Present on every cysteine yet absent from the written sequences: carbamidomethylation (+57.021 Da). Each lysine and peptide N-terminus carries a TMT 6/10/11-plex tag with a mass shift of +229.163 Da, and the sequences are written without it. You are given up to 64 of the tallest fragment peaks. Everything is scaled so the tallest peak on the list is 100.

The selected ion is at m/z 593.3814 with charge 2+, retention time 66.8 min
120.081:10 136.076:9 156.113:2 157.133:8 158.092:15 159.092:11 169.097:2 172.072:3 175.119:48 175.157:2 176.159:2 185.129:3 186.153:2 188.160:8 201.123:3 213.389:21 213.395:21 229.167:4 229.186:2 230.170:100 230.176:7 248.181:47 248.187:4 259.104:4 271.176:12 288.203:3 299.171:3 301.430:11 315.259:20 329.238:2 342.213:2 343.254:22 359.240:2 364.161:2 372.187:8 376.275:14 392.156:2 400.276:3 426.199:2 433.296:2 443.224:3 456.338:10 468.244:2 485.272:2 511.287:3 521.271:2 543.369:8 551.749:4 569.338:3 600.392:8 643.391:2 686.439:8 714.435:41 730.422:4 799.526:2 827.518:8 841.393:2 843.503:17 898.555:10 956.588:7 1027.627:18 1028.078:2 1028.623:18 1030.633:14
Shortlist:
1. ILSGNLALR, probability 99%
Mass error: +3.2 ppm
Explained intensity: 55%
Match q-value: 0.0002
Protein match: Transmembrane protein 177 (Tmem177, Q8BPE4)
Residues: 253-261
Species: Mus musculus
Neutral mass: 1184.748 Da
Order not shown by the fragments: none
Annotation:
mz,ion
175.119,y1
288.203,y2
359.240,y3
643.391,y6
730.422,y7
843.503,y8
343.254,b1
456.338,b2
543.369,b3
600.392,b4
714.435,b5
827.518,b6
898.555,b7
158.092,y1-NH3
271.176,y2-NH3
342.213,y3-NH3
569.338,y5-NH3
315.259,a1
686.439,a5
799.526,a6
259.104,internal SGN
299.171,internal NLA
372.187,internal LSGN
230.170,cleaved tag

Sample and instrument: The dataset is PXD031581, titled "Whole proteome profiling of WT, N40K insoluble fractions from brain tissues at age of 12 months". The sample under study is from Mus musculus. Sample conditions: run type: fraction series; material: hippocampus; time: 12 months of age; extract: RIPA-insoluble fraction (8 M urea, 2% SDS); tmt mix: wild type and N40K transgenic; fraction: 30. Digest: trypsin. MS2 spectra: HCD, acquired on Q Exactive HF.